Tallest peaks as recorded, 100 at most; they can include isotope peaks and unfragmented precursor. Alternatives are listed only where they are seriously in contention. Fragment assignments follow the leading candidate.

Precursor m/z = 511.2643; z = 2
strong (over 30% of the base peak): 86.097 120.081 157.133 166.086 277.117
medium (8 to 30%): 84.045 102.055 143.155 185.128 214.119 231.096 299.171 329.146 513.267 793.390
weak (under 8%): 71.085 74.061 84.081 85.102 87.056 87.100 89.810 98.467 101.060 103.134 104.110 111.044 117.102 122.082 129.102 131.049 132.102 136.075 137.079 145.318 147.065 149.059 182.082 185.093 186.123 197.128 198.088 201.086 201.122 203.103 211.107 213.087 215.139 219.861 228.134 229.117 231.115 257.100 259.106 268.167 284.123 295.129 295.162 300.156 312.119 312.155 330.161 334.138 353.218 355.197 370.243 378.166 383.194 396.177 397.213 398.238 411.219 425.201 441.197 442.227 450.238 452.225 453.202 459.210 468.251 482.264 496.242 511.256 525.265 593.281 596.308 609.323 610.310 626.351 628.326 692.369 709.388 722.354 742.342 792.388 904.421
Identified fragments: 166.09 y1 +F | 295.13 y2 +E | 396.18 y3 +T | 185.13 b2 +AL | 299.17 b3 +N | 398.24 b4 +V | 513.27 b5 +D | 626.35 b6 +L | 277.12 y2-H2O | 378.17 y3-H2O | 496.24 b5-NH3 | 609.32 b6-NH3 | 709.39 b7-H2O | 157.13 a2 | 370.24 a4 | 186.12 NV-CO internal | 197.13 LT-H2O internal | 201.12 DL-CO internal | 203.10 TE-CO internal | 213.09 TE-H2O internal | 214.12 NV internal | 215.14 LT internal | 228.13 LN internal | 229.12 DL internal | 231.10 TE internal | 329.15 NVD internal | 442.23 LNVD internal | 459.21 DLTE internal | 74.06 T immonium | 84.05 E-H2O immonium | 86.10 L/I immonium | 87.06 N immonium | 102.06 E immonium | 120.08 F immonium | 87.10 L/I immonium 13C
Top hit: ALNVDLTEF
Chance of being right: 0.99
Elemental formula: C46H72N10O16
Calculated mass: 1020.5128 Da
Precursor error: +1.2 ppm
Intensity explained: 76%
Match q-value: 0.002
Order taken from the database: A1-L2

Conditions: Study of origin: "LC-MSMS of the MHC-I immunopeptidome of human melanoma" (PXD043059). In terms of species, the sample is from Homo sapiens. Sample details: extract: MHC class I immunoprecipitated peptides. Digestion enzyme: none used. Note that the instrument was orbitrap.